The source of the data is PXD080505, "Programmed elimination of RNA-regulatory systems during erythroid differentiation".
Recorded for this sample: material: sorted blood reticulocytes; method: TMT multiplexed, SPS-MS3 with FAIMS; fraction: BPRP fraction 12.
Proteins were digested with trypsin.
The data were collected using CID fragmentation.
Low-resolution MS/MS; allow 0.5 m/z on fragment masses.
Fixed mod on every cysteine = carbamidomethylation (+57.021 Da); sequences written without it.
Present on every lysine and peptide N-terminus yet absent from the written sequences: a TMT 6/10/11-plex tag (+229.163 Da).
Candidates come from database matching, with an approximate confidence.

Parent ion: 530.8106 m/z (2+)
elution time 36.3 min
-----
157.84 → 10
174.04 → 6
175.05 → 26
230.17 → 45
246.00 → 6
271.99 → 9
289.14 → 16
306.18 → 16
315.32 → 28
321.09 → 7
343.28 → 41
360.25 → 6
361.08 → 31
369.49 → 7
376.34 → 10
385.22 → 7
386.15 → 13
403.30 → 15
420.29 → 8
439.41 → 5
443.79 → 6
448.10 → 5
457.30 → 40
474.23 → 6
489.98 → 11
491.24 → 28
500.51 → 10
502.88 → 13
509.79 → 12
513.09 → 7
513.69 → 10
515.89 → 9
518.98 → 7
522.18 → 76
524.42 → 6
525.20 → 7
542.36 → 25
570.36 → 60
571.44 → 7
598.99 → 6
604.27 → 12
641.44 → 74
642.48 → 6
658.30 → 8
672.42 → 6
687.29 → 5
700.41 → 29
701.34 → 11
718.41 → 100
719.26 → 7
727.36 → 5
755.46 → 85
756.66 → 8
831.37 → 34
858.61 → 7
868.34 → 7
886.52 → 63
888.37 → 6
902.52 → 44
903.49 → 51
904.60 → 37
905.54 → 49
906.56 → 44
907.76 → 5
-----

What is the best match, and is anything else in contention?
#1 INIANMR, 0.99

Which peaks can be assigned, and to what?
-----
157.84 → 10 [none]
174.04 → 6 [none]
175.05 → 26 [y1]
230.17 → 45 [none]
246.00 → 6 [none]
271.99 → 9 [none]
289.14 → 16 [y2-NH3]
306.18 → 16 [y2]
315.32 → 28 [a1]
321.09 → 7 [none]
343.28 → 41 [b1]
360.25 → 6 [none]
361.08 → 31 [none]
369.49 → 7 [none]
376.34 → 10 [none]
385.22 → 7 [none]
386.15 → 13 [none]
403.30 → 15 [none]
420.29 → 8 [y3]
439.41 → 5 [b2-H2O]
443.79 → 6 [none]
448.10 → 5 [none]
457.30 → 40 [b2]
474.23 → 6 [y4-NH3]
489.98 → 11 [none]
491.24 → 28 [y4]
500.51 → 10 [none]
502.88 → 13 [none]
509.79 → 12 [none]
513.09 → 7 [none]
513.69 → 10 [none]
515.89 → 9 [none]
518.98 → 7 [none]
522.18 → 76 [parent-H2O^2]
524.42 → 6 [none]
525.20 → 7 [none]
542.36 → 25 [a3]
570.36 → 60 [b3]
571.44 → 7 [b3 13C]
598.99 → 6 [none]
604.27 → 12 [y5]
641.44 → 74 [b4]
642.48 → 6 [b4 13C]
658.30 → 8 [none]
672.42 → 6 [none]
687.29 → 5 [none]
700.41 → 29 [y6-H2O]
701.34 → 11 [none]
718.41 → 100 [y6]
719.26 → 7 [y6 13C]
727.36 → 5 [none]
755.46 → 85 [b5]
756.66 → 8 [none]
831.37 → 34 [none]
858.61 → 7 [a6]
868.34 → 7 [none]
886.52 → 63 [b6]
888.37 → 6 [none]
902.52 → 44 [none]
903.49 → 51 [none]
904.60 → 37 [none]
905.54 → 49 [none]
906.56 → 44 [none]
907.76 → 5 [none]
-----

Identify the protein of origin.
Adaptin ear-binding coat-associated protein 2 (Necap2, Q9D1J1, Mus musculus), residues 160 to 166.